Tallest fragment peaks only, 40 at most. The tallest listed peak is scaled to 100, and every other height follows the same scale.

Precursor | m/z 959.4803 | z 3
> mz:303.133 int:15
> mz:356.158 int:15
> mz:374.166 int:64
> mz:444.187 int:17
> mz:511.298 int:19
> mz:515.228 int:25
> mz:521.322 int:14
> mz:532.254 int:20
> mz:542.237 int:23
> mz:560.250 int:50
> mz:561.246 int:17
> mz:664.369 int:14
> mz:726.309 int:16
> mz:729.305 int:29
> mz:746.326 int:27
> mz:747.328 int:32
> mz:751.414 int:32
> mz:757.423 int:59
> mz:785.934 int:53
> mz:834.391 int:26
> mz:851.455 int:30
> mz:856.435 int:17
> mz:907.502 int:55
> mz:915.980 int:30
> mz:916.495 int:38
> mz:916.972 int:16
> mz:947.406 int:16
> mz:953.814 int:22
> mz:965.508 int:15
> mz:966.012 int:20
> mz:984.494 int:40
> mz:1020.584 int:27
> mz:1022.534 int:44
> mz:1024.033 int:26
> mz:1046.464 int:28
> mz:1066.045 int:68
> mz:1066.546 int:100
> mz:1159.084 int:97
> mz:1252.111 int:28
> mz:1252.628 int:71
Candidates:
1. STNAWWSNVEMGPPDAILGVTEAFKR | 99%
Mods: none; Elemental formula: C129H194N34O39S; Precursor error: +7.9 ppm; Observed mass: 2875.419 Da; Order taken from the database: S1-N3, P13-I17, G19-V20, T21-E22, A23-R26
What each peak is:
  303.133 b3
  356.158 b4-18
  374.166 b4
  521.322 y4
  532.254 a5
  542.237 b5-18
  560.250 b5
  729.305 b6-17
  746.326 b6
  751.414 y6
  757.423 y14(2+)
  785.934 y15(2+)
  851.455 y16(2+)
  907.502 y8
  915.980 y17(2+)
  947.406 b8
  953.814 p-17(3+)
  965.508 y18(2+)
  966.012 y18(2+) M+1
  1020.584 y9
  1022.534 y19(2+)
  1046.464 b9
  1066.045 y20(2+)
  1066.546 y20(2+) M+1
  1159.084 y21(2+)
  1252.111 y22(2+)

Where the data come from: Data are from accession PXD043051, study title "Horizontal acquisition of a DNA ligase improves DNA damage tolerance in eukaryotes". The biological source of the sample is Adineta vaga. Experimental condition: material: whole animal soluble protein extract. Protease: trypsin. Measured on timsTOF Pro.